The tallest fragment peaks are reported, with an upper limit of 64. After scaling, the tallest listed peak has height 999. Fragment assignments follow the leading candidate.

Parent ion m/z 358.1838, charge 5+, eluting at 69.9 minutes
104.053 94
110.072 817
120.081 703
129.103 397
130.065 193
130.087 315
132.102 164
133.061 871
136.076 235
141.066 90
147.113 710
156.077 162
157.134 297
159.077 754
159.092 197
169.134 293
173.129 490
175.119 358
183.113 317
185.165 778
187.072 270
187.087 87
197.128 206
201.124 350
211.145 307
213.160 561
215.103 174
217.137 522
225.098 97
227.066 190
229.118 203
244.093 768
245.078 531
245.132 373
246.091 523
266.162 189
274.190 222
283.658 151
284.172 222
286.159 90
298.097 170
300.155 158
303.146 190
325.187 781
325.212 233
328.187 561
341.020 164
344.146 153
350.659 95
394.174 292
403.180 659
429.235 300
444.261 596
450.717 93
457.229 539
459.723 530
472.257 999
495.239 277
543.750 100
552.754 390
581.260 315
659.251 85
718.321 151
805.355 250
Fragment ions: 110.072 imm(H) | 185.165 a2 | 147.113 y1 | 403.180 y6++ | 213.160 b2 | 328.187 b3 | 457.229 b4 | 459.723 y7++ | 129.103 y1-H2O | 552.754 y9++ | 130.087 y1-NH3 | 581.260 y4 | 429.235 a4 | 394.174 y6-H2O++ | 495.239 y8++ | 805.355 y6 | 284.172 y2 | 266.162 y2-H2O | 300.155 LDA internal | 344.146 VDE internal | 718.321 y5 | 543.750 y9-H2O++ | 450.717 y7-H2O++
Top hit: IVDEILDALSHC(+57.02)HHK, almost certain, 99%
Molecular formula: C77H123N23O24S | Monoisotopic mass: 1785.8832 Da | Precursor error: -0.3 ppm | Protein: F-actin-uncapping protein LRRC16A (CARMIL1, Q5VZK9) | Protein positions: 849-863 | Protein's organism: Homo sapiens | Order not shown by the fragments: I1-V2, C12-H13

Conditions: Origin (species): Homo sapiens. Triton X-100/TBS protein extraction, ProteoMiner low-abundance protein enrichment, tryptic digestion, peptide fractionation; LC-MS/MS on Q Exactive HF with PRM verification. Conditions of this sample: material: bladder tissue; method: LC-MS/MS, Q Exactive HF. The peptides result from digestion with trypsin. Fragmentation by HCD.